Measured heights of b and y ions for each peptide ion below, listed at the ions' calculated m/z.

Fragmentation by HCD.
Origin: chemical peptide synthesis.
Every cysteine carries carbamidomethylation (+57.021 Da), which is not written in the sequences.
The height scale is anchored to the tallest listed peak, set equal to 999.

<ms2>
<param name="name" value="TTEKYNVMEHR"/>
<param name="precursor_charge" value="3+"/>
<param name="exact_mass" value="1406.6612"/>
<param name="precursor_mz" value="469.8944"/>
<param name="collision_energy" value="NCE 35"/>
<mz>175.119 203.103 312.178 418.711 441.220 538.769 572.261 603.290 623.304 671.329 737.346 785.372 948.436</mz>
<y>992 241 982 119 805 296 999 187 187 329 282 323 215</y>
<annotation>"y1" "b2" "y2" "b7++" "y3" "y8++" "y4" "y9++" "b5" "y5" "b6" "y6" "y7"</annotation>
</ms2>

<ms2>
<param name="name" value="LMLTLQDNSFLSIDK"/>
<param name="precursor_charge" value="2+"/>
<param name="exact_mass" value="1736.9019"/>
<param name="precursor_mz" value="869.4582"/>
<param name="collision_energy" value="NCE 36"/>
<mz>147.113 245.132 262.140 358.216 375.224 405.224 459.264 462.256 575.340 722.408 809.440 923.483 1038.510 1166.569 1279.653 1380.701</mz>
<y>229 999 385 119 121 21 121 545 282 135 145 202 277 159 123 107</y>
<annotation>"y1" "b2" "y2" "b3" "y3" "y7++" "b4" "y4" "y5" "y6" "y7" "y8" "y9" "y10" "y11" "y12"</annotation>
</ms2>

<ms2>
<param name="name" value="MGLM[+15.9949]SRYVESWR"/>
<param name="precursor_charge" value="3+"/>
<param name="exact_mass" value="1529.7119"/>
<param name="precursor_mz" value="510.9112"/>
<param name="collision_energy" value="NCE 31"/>
<mz>175.119 189.069 302.153 346.665 361.198 428.196 448.230 498.257 541.773 577.273 615.290 671.832 676.341 692.322 700.343 839.405 855.385</mz>
<y>83 57 14 7 41 10 61 13 95 55 162 116 26 28 999 18 10</y>
<annotation>"y1" "b2" "b3" "b6++" "y2" "b7++" "y3" "y7++" "y8++" "y4" "y9++" "y10++" "y5" "b6" "y11++" "y6" "b7"</annotation>
</ms2>